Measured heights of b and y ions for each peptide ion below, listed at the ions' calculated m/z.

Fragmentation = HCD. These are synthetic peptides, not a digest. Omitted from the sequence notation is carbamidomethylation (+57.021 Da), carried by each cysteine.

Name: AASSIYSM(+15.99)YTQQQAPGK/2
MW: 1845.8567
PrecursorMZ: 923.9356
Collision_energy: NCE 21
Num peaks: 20
301.187 100 y3
317.146 4 b4
372.224 24 y4
430.230 11 b5
500.283 11 y5
593.293 8 b6
628.341 13 y6
709.324 9 y12++
756.400 11 y7
765.867 3 y13++
809.383 5 y14++
852.898 7 y15++
857.448 14 y8
1020.511 13 y9
1091.471 4 b10
1167.546 11 y10
1254.578 25 y11
1417.642 34 y12
1475.647 12 b13
1546.684 36 b14

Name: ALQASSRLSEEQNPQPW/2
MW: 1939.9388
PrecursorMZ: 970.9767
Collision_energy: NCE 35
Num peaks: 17
185.128 3 b2
205.097 15 y1
302.150 100 y2
313.187 5 b3
384.224 3 b4
471.256 1 b5
527.261 2 y4
714.389 6 b7
756.376 1 b14++
827.473 2 b8
914.505 3 b9
1043.548 7 b10
1172.591 9 b11
1300.649 8 b12
1414.692 19 b13
1511.745 2 b14
1639.803 9 b15

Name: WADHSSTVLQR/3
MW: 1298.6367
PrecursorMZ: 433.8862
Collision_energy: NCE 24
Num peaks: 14
175.119 16 y1
208.634 8 y3++
299.124 3 b5++
303.178 39 y2
393.164 4 b7++
416.262 100 y3
464.254 15 y8++
515.330 26 y4
521.767 16 y9++
557.286 69 y10++
616.378 23 y5
703.410 26 y6
785.321 10 b7
790.442 19 y7

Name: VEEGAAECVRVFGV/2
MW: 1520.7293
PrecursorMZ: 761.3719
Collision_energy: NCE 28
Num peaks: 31
118.086 3 y1
175.108 11 y2
229.118 100 b2
322.176 15 y3
358.161 15 b3
415.182 7 b4
421.245 2 y4
486.219 11 b5
518.766 1 y9++
551.253 14 b10++
557.257 7 b6
577.346 38 y5
600.788 6 b11++
647.316 4 y12++
674.322 2 b12++
676.414 21 y6
686.299 4 b7
702.832 1 b13++
711.838 2 y13++
836.445 53 y7
846.330 2 b8
965.487 68 y8
1036.524 95 y9
1101.499 14 b10
1107.562 25 y10
1164.583 64 y11
1200.568 11 b11
1293.626 53 y12
1347.636 3 b12
1404.658 3 b13
1422.668 4 y13